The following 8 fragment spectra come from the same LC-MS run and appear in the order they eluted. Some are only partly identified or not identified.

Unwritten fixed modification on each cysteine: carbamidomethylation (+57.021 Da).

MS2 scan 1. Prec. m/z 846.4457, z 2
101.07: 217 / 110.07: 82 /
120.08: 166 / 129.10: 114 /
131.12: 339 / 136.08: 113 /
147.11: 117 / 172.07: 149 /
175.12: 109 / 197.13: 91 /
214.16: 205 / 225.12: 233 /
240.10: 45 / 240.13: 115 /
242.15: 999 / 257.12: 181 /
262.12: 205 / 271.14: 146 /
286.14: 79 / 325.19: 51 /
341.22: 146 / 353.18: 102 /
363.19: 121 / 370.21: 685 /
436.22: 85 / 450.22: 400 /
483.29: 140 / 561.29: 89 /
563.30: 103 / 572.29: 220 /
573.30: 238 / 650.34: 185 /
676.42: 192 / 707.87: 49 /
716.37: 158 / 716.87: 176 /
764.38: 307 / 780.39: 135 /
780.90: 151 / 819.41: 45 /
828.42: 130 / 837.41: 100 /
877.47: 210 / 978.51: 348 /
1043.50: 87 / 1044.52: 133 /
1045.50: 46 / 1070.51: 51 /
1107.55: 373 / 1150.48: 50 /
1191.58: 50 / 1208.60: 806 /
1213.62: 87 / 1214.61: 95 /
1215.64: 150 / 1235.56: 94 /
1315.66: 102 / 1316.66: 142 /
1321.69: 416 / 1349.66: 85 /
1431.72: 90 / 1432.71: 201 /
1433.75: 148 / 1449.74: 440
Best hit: IQQLTETLNSISSEK picked at isotope +1
Confidence in the match: 99%
Other candidates: nothing close
Order not shown by the fragments: I1-Q2, S13-E14
Peak annotations:
- 242.15: b2
- 1208.60: y11
- 370.21: b3
- 1449.74: y13
- 1321.69: y12
- 450.22: y4
- 1107.55: y10
- 978.51: y9
- 764.38: y7
- 225.12: b2-NH3
- 101.07: imm Q
- 877.47: y8
- 214.16: a2
- 1432.71: y13-NH3
- 650.34: y6
- 257.12: int. QQ
- 716.87: y13-H2O++ 13C
- 716.37: y13-H2O++
- 780.90: y14-NH3++
- 483.29: b4
- 780.39: y14-H2O++
- 363.19: y3
- 147.11: y1
- 129.10: y1-H2O
- 563.30: y5
- 353.18: b3-NH3
- 1431.72: y13-H2O
- 1191.58: y11-NH3

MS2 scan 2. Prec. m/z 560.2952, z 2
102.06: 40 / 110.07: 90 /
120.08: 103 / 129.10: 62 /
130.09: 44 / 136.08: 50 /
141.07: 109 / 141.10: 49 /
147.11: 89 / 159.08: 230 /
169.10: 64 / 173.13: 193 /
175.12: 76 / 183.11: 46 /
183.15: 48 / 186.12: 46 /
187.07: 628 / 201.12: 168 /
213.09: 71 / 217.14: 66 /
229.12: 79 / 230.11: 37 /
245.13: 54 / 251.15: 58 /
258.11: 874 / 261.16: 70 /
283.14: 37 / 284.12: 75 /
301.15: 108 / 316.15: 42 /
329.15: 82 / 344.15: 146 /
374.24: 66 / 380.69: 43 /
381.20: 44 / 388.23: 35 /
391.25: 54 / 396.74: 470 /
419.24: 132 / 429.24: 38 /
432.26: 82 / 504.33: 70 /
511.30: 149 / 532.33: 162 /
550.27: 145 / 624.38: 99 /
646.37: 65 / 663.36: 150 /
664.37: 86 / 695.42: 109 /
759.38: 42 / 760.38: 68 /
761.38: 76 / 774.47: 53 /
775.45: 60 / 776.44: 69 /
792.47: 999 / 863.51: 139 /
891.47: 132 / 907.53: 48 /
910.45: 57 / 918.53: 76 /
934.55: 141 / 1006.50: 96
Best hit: LDDLINW(kyn)AR
Confidence in the match: 40%
Other candidates: nothing close
Peak annotations:
- 201.12: a2
- 663.36: y5
- 344.15: b3
- 550.27: y4
- 891.47: y7
- 1006.50: y8
- 229.12: b2
- 175.12: y1
- 776.44: y6
- 316.15: a3

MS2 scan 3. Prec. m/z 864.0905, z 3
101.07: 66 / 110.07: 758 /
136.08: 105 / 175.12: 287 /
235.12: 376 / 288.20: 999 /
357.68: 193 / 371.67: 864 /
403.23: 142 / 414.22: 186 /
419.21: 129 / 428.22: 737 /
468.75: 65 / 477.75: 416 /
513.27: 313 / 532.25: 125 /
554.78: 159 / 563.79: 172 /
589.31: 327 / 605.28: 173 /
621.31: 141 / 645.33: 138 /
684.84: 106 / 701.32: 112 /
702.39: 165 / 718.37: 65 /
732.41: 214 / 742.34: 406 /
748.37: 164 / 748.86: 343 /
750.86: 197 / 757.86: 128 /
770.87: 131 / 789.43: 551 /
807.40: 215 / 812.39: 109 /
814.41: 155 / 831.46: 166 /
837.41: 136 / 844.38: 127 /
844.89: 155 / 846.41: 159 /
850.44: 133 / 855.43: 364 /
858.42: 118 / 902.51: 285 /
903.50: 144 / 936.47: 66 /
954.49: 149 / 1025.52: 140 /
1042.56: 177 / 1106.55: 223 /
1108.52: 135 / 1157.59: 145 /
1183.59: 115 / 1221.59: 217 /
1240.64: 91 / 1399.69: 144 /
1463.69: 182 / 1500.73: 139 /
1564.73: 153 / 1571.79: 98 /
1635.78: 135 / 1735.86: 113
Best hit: HPNQQHIVATGGQDGM(ox)LSIWDIR picked at isotope +1
Confidence in the match: 99%
Other candidates: nothing close
Order not shown by the fragments: H1-P2, N3-Q5
Peak annotations:
- 288.20: y2
- 371.67: b6++
- 110.07: imm H
- 428.22: b7++
- 789.43: y6
- 477.75: b8++
- 742.34: b6
- 235.12: b2
- 855.43: b7
- 589.31: y4
- 513.27: b9++
- 175.12: y1
- 902.51: y7
- 1106.55: y9
- 1221.59: y10
- 1463.69: y13
- 1042.56: y9-CH4SO
- 605.28: b5
- 563.79: b10++
- 702.39: y5
- 554.78: b10-H2O++
- 844.89: b16++ 13C
- 1564.73: y14
- 954.49: b8
- 1157.59: y10-CH4SO
- 1399.69: y13-CH4SO
- 403.23: y3
- 1025.52: b9
- 837.41: b7-H2O
- 1635.78: y15
- 770.87: b15++
- 419.21: b7-H2O++
- 844.38: b16++
- 1183.59: b11
- 684.84: b13++
- 1571.79: y15-CH4SO
- 1240.64: b12
- 101.07: imm Q
- 936.47: b8-H2O
- 468.75: b8-H2O++

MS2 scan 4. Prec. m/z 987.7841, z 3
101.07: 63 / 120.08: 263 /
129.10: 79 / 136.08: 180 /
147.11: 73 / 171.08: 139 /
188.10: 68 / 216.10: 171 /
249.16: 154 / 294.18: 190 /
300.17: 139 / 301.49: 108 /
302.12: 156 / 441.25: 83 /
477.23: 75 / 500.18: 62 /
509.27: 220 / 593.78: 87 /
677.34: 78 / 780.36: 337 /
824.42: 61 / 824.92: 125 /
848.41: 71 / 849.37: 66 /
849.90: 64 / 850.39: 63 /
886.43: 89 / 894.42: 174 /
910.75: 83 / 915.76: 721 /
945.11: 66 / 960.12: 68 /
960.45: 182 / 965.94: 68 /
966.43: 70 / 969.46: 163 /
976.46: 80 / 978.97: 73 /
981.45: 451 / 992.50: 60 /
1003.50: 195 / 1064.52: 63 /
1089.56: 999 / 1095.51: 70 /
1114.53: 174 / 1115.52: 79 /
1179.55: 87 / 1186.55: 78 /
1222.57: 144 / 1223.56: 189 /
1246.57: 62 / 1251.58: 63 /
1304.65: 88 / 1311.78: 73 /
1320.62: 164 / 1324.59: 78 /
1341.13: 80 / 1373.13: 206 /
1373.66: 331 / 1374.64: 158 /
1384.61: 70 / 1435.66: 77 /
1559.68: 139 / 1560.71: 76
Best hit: QSPGM(ox)SETSNRPIPTDQDSGSLSMFFK picked at isotope +1
Confidence in the match: 90%
Other candidates: nothing close
Order not shown by the fragments: Q1-S2, G4-M5, S6-E7, T8-I13, P14-D16, Q17-D18, S19-M24
Peak annotations:
- 915.76: y25+++
- 981.45: prec-H2O+++
- 780.36: y14++
- 120.08: imm F
- 1373.13: y25++
- 1003.50: y9
- 294.18: y2
- 1114.53: y20++
- 216.10: b2
- 302.12: int. PGM(ox)
- 1222.57: y22++
- 1559.68: y14
- 441.25: y3
- 1341.13: y25-CH4SO++
- 129.10: y1-H2O
- 1324.59: y24++
- 147.11: y1
- 1384.61: b13-NH3
- 188.10: a2
- 849.37: b16-NH3++
- 101.07: a1
- 500.18: b5-NH3
- 1246.57: y11

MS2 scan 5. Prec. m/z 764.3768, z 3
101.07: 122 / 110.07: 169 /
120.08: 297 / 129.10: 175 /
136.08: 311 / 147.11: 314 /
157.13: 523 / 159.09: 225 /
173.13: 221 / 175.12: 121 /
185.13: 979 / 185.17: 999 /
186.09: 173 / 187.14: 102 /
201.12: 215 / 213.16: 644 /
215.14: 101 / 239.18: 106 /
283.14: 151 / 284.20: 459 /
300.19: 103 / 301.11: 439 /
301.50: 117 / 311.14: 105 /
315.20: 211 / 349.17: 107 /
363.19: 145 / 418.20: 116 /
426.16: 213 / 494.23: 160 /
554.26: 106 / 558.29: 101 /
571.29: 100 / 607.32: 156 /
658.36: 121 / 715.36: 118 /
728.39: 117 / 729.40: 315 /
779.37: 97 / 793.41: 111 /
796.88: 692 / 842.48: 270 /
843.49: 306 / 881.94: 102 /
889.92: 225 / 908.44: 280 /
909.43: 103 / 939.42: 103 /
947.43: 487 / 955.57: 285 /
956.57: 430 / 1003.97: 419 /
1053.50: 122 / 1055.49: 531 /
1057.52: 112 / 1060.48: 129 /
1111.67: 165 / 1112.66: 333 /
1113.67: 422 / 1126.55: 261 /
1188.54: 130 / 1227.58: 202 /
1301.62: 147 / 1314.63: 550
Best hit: ALVLN(deam)GEPGHLQFYCLQSDK picked at isotope +1
Confidence in the match: 90%
Other candidates: nothing close
Order not shown by the fragments: A1-L2, G6-E7, P8-H10, F13-Q17, S18-D19
Peak annotations:
- 185.13: b2
- 796.88: y13++
- 157.13: a2
- 947.43: y16++
- 284.20: b3
- 1003.97: y17++
- 147.11: y1
- 136.08: imm Y
- 120.08: imm F
- 889.92: y15++
- 129.10: y1-H2O
- 110.07: imm H
- 607.32: b12-NH3++
- 1301.62: y10
- 1188.54: y9
- 1060.48: y8
- 1053.50: y18++
- 101.07: imm Q
- 349.17: y3

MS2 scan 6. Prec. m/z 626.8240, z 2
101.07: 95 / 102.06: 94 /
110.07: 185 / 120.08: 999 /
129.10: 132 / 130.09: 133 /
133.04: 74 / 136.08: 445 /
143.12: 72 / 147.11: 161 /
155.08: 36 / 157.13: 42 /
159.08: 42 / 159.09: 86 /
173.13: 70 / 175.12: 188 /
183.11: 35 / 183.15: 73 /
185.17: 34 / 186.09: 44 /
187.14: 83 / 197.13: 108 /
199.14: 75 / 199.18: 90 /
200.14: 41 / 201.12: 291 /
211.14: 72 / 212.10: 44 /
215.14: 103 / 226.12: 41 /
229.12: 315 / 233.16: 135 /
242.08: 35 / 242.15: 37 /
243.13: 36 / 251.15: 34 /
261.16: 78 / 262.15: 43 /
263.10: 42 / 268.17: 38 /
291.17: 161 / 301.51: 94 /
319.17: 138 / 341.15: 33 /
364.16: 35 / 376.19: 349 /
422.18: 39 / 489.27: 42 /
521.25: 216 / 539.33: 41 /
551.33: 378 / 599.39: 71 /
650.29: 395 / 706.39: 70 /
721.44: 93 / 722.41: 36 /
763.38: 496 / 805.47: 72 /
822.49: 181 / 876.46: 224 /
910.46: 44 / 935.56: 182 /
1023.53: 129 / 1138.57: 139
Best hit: IDFLLEVCSR picked at isotope +1
Confidence in the match: 99%
Other candidates: nothing close
Order not shown by the fragments: I1-D2
Peak annotations:
- 120.08: imm F
- 763.38: y6
- 650.29: y5
- 376.19: b3
- 229.12: b2
- 201.12: a2
- 876.46: y7
- 521.25: y4
- 175.12: y1
- 233.16: int. FL-CO
- 1023.53: y8
- 215.14: int. LE-CO
- 102.06: imm E
- 261.16: int. FL
- 133.04: imm C(cam)
- 262.15: y2
- 489.27: b4
- 263.10: int. DF
- 422.18: y3
- 243.13: int. LE

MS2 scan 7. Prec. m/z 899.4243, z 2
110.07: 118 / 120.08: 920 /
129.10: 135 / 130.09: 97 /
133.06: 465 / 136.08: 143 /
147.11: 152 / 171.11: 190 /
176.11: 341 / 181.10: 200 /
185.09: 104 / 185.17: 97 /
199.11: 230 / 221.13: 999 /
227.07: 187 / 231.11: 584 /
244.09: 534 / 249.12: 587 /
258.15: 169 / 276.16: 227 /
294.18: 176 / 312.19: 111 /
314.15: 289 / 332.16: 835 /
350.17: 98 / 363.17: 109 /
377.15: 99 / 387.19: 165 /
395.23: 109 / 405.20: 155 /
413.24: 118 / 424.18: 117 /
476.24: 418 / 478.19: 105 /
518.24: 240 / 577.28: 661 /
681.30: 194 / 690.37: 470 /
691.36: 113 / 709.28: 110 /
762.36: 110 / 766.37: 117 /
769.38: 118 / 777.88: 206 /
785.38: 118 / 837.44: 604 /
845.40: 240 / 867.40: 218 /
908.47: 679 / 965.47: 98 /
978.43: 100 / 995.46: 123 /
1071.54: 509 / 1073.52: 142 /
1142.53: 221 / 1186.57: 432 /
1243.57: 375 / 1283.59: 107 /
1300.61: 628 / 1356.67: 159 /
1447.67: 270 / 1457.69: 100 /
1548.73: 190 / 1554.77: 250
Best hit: FTTFNDYAFLTAEEK picked at isotope +1
Confidence in the match: 99%
Other candidates: nothing close
Order not shown by the fragments: F1-T2
Peak annotations:
- 221.13: a2
- 120.08: imm F
- 332.16: b3-H2O
- 908.47: y8
- 577.28: y5
- 1300.61: y11
- 837.44: y7
- 249.12: b2
- 231.11: b2-H2O
- 1071.54: y9
- 690.37: y6
- 1186.57: y10
- 476.24: y4
- 1447.67: y12
- 276.16: y2
- 1548.73: y13
- 258.15: y2-H2O
- 387.19: y3-H2O
- 405.20: y3
- 147.11: y1
- 136.08: imm Y
- 129.10: y1-H2O
- 709.28: b6-NH3
- 363.17: int. TFN
- 1283.59: y11-NH3
- 478.19: int. TFND
- 377.15: int. FND
- 350.17: b3
- 130.09: y1-NH3

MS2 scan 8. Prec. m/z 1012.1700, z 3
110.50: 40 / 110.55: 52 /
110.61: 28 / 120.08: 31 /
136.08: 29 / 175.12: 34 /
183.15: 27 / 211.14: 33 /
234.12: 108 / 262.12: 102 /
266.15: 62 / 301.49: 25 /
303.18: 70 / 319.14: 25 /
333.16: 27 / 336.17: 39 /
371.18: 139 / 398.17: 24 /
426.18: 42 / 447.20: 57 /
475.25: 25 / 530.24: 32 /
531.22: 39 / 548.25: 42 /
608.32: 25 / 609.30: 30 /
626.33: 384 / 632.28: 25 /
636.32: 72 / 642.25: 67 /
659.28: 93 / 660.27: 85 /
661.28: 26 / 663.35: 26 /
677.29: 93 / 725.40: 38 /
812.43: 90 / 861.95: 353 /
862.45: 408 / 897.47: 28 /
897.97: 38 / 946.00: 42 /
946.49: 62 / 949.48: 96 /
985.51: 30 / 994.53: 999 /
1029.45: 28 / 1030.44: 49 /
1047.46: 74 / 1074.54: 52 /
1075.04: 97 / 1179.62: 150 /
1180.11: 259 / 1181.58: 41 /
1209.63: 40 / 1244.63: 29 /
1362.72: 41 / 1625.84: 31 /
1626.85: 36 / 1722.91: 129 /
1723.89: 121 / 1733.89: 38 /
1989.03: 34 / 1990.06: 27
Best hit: NFGQTEPLCPPAPPGYVFIHSVPPEQR
Confidence in the match: 99%
Other candidates: nothing close
Order not shown by the fragments: N1-F2, P7-L8, P14-V17, F18-I19, P23-E25
Peak annotations:
- 994.53: y18++
- 862.45: y15++ 13C
- 626.33: y5
- 861.95: y15++
- 371.18: int. PLC
- 1722.91: y15
- 234.12: a2
- 262.12: b2
- 1075.04: y19++ 13C
- 949.48: y8
- 677.29: b6
- 659.28: b6-H2O
- 812.43: y7
- 660.27: b6-NH3
- 1047.46: b9
- 636.32: int. PLCPPA
- 303.18: y2
- 946.49: y17++ 13C
- 266.15: int. PPA
- 447.20: b4
- 1074.54: y19++
- 1030.44: b9-NH3
- 548.25: b5
- 946.00: y17++
- 426.18: int. CPPA
- 1209.63: y10
- 531.22: b5-NH3
- 897.97: y16++ 13C
- 725.40: y6
- 1626.85: y14 13C
- 175.12: y1
- 211.14: int. PL
- 530.24: b5-H2O
- 1625.84: y14
- 120.08: imm F
- 985.51: y18-H2O++
- 609.30: y5-NH3
- 136.08: imm Y
- 897.47: y16++
- 1029.45: b9-H2O
- 333.16: int. FGQ
- 183.15: int. PL-CO
- 475.25: y8++
- 319.14: b3
- 608.32: y5-H2O

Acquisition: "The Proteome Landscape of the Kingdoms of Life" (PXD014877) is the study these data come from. Recorded for this sample: organism: Gallus gallus; fraction: high-pH fraction 7. The protease used was trypsin. Fragmentation by HCD; spectra measured on Q Exactive.